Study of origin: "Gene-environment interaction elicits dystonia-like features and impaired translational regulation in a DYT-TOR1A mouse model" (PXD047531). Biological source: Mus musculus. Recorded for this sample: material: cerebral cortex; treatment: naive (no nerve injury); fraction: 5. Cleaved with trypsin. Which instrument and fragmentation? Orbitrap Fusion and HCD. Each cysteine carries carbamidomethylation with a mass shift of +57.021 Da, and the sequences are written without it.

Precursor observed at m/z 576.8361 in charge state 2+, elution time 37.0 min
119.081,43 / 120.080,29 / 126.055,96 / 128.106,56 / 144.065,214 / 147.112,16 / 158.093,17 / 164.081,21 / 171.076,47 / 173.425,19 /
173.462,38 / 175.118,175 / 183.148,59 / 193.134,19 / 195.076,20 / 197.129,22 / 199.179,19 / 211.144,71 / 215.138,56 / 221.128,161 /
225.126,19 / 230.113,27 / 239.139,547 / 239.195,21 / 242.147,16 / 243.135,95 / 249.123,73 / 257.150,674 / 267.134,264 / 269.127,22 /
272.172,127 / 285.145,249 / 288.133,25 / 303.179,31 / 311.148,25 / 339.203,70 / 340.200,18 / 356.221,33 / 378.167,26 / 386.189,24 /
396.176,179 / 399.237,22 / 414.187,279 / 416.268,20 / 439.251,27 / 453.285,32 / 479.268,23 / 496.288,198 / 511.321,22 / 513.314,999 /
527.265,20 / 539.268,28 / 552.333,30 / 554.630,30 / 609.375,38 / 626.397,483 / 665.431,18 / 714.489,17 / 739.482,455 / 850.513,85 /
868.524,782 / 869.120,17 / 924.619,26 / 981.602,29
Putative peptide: (ac)-EIEIIPLQR (confidence 0.85)
Modified residues: acetylation on the N-terminus; Precursor error: +2.3 ppm; Bonds covered: 7 of 8; Source protein: Inositol monophosphatase 1 (Impa1, O55023); Order not shown by the fragments: P6-L7
Ion assignments: a1 144.065, y1-17 158.093, y1 175.118, int(IP-28) 183.148, int(IP) 211.144, int(IE-28) 215.138, int(IE) 243.135, a2 257.150, b2-18 267.134, b2 285.145, y2 303.179, int(PLQ) 339.203, a3 386.189, b3-18 396.176, y3-17 399.237, b3 414.187, y4-17 496.288, y4 513.314, b4 527.265, y5-17 609.375, y5 626.397, y6 739.482, y7-18 850.513, y7 868.524, y8 981.602